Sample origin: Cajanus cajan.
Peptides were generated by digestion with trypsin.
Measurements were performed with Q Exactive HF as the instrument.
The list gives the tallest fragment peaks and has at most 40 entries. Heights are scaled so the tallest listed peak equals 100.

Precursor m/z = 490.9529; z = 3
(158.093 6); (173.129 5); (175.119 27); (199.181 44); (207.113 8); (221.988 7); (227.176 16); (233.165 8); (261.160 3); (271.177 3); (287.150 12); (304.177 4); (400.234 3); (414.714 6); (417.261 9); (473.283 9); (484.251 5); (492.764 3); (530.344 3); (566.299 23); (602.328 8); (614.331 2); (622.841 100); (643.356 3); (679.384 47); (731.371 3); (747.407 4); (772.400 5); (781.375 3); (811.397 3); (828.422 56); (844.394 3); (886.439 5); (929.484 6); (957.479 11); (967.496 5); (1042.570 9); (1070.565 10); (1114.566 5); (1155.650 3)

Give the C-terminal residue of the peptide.
Arginine (R)

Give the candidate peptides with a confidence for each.
ILLFRPEENALR - fairly high, 90% or LLLFRPEENAIR - very low, 5%
The I/L forms fit the peaks equally well.

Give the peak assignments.
158.093 = y1-17 | 175.119 = y1 | 199.181 = a2 | 227.176 = b2 | 233.165 = int(LF-28) | 261.160 = int(LF) | 271.177 = y2-17 | 304.177 = int(FR) | 414.714 = y7^2 | 417.261 = int(LFR) | 473.283 = y4 | 484.251 = y8-17^2 | 492.764 = y8^2 | 530.344 = int(LLFR) | 566.299 = y9^2 | 602.328 = y5 | 614.331 = y10-17^2 | 622.841 = y10^2 | 679.384 = y11^2 | 731.371 = y6 | 811.397 = y7-17 | 828.422 = y7 | 967.496 = y8-17 | 1114.566 = y9-17

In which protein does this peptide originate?
Branched-chain-amino-acid aminotransferase (KK1_044734, A0A151QVL0), residues 145 to 156; the same sequence is also encoded elsewhere (other genes: 1).

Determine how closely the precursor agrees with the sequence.
By calculation the m/z is 490.9524, which means an error of +1.0 ppm.

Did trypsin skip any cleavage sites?
No.

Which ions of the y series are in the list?
y1, y4, y5, y6, y7, y8, y9, y10 and y11.